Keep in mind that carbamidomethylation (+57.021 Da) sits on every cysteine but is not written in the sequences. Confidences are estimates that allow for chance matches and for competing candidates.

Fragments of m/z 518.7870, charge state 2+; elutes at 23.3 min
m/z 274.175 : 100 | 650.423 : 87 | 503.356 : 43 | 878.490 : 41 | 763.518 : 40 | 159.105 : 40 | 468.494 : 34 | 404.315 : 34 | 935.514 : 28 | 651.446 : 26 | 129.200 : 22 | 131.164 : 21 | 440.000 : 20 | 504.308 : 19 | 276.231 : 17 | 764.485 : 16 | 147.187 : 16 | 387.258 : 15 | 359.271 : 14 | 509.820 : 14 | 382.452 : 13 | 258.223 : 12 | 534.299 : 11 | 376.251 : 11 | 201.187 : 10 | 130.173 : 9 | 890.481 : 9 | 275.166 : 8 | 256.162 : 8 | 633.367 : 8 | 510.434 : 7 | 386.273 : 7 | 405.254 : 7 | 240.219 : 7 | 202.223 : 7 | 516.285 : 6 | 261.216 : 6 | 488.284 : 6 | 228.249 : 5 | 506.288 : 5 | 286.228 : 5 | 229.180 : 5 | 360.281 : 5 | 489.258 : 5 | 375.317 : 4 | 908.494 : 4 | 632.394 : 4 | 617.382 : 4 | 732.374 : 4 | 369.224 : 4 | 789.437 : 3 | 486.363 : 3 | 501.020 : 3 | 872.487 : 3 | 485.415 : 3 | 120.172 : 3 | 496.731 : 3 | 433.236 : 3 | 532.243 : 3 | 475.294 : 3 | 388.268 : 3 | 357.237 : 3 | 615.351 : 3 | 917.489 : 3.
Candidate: TGDLFVKEK
Confidence: good, 90%
Modifications: none | Theoretical neutral mass: 1035.5601 Da | Error: -0.6 ppm | Neutral mass: 1035.559 Da | Order not fixed by the main ion series: D3-K9
Marked peaks: 633.37: y5-NH3 | 878.49: y7 | 935.51: y8

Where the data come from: Experimental condition: run type: standard. The spectra were recorded with HCD fragmentation. Origin: chemical peptide synthesis.